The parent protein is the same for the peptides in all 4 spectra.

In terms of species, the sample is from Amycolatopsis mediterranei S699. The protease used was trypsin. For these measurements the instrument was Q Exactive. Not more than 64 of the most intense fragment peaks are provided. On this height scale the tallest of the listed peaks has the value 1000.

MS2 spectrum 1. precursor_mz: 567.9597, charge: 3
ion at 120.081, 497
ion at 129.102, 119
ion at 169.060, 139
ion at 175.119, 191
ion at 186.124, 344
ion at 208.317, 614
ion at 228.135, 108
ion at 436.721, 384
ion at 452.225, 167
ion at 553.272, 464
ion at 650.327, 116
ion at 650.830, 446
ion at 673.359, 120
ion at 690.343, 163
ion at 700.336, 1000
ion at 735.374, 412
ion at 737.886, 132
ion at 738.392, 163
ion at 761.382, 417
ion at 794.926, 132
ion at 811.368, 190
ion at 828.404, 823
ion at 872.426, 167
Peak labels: Imm-F = 120.08, y1 = 175.12, b2 = 186.12, y3 = 452.23, y4 = 553.27, b6 = 690.34, y5 = 700.34, b7 = 761.38, y6-NH3 = 811.37, y6 = 828.40
First choice: GKDFEIALQFTNYR
Probability correct: 0.99

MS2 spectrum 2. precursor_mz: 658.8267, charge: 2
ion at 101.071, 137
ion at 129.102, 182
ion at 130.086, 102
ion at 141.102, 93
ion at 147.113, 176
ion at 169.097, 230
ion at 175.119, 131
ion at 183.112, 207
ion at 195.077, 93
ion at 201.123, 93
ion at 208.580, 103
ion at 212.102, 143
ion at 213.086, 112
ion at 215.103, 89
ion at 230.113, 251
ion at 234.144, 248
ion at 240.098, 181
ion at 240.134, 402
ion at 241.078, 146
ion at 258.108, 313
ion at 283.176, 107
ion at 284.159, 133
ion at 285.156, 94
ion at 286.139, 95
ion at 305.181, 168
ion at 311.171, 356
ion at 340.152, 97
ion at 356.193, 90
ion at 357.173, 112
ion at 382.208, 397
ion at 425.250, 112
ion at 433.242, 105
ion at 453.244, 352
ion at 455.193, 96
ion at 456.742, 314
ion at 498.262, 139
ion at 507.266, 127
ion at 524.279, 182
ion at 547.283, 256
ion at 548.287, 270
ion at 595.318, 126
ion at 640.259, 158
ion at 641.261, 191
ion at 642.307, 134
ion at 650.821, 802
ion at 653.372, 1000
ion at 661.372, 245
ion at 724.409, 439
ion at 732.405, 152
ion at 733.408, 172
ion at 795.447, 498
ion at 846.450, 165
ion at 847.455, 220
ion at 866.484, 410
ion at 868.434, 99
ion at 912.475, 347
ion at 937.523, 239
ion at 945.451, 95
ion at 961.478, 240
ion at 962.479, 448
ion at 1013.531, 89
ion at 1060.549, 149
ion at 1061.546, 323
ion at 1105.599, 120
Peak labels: a1 = 101.07, y1-H2O = 129.10, y1-NH3 = 130.09, y1 = 147.11, a2 = 230.11, y2 = 234.14, b2-H2O = 240.10, b2-NH3 = 241.08, b2 = 258.11, y3 = 305.18, b3-NH3 = 340.15, b3 = 357.17, y4 = 433.24, y5 = 547.28, b6-NH3 = 640.26
First choice: QEVDNALNQASK
Probability correct: 0.99

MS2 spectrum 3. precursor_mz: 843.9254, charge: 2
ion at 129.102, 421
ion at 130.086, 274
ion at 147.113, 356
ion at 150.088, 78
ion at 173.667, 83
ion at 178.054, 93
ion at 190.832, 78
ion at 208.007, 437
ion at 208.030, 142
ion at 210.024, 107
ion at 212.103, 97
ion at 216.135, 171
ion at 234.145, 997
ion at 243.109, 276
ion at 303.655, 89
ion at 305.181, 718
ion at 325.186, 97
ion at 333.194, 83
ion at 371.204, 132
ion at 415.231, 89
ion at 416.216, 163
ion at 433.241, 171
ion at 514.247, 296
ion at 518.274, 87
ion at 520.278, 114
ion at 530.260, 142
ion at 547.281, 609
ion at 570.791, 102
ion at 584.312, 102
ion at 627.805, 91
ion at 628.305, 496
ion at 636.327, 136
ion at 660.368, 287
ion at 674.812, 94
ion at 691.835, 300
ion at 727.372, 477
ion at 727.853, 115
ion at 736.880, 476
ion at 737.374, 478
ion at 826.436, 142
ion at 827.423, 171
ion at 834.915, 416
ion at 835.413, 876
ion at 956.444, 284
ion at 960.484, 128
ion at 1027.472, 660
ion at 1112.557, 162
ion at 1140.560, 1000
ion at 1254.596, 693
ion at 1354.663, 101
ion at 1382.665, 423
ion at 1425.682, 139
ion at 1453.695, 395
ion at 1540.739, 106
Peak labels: y1-H2O = 129.10, y1-NH3 = 130.09, y1 = 147.11, y2-H2O = 216.14, y2 = 234.15, internal NQ = 243.11, y3 = 305.18, b3 = 371.20, y4-H2O = 415.23, y4-NH3 = 416.22, y4 = 433.24, b9++ = 514.25, y5-NH3 = 530.26, y5 = 547.28, b10++ = 570.79, b11++ = 627.81, b5 = 628.31, y6 = 660.37, b12++ = 691.84, b6 = 727.37, y13++ = 736.88, y8-H2O = 827.42, prec-H2O++ = 834.92, prec-NH3++ = 835.41, b8 = 956.44, y9 = 960.48, b9 = 1027.47, b10 = 1140.56, b11 = 1254.60, a12 = 1354.66, b12 = 1382.67, b13 = 1453.70, b14 = 1540.74
First choice: VDRQEVDNALNQASK
Probability correct: 0.99

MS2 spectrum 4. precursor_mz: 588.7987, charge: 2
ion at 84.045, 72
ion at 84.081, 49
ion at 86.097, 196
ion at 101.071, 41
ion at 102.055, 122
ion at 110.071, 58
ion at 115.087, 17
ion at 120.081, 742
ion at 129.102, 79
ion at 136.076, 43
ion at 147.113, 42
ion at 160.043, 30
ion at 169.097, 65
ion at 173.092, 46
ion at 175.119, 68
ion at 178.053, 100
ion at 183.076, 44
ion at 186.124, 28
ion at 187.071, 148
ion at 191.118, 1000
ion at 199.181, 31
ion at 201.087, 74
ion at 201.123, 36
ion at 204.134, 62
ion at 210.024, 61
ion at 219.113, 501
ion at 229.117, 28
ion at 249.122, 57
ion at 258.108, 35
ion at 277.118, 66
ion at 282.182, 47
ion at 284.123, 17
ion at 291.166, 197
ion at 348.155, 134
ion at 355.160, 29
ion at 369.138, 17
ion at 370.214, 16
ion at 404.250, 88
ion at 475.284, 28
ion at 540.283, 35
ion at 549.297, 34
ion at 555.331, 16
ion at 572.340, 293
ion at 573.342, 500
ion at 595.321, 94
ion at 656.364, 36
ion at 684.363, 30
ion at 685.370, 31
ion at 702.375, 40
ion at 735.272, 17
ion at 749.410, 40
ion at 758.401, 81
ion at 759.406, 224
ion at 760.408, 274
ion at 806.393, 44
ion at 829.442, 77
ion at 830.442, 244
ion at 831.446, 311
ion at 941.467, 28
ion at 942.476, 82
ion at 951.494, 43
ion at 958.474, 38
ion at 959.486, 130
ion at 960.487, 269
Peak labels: Imm-E-H2O = 84.05, Imm-K-NH3 = 84.08, Imm-L/I = 86.10, Imm-E = 102.06, Imm-F = 120.08, y1-H2O = 129.10, y1 = 147.11, internal PA = 169.10, internal EA-CO = 173.09, internal EA-H2O = 183.08, y2-H2O = 186.12, internal GE = 187.07, a2 = 191.12, internal EA = 201.09, internal LS = 201.12, y2 = 204.13, b2 = 219.11, internal FE-CO = 249.12, internal EAG = 258.11, internal FE = 277.12, internal PAL = 282.18, internal GEP = 284.12, y3 = 291.17, b3 = 348.16, internal AGEP = 355.16, y4 = 404.25, y5 = 475.28, y6 = 572.34, y7-NH3 = 684.36, y8 = 758.40, y9 = 829.44, y10 = 958.47
First choice: AFEAGEPALSGK
Probability correct: 0.99

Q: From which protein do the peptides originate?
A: Nucleotide-binding protein RAM_02965 (RAM_02965, A0A9R0NR51).

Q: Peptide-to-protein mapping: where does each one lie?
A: VDRQEVDNALNQASK (12-26), QEVDNALNQASK (15-26), AFEAGEPALSGK (79-90), GKDFEIALQFTNYR (150-163).

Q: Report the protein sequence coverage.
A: 25% coverage, from 41 of 163 residues.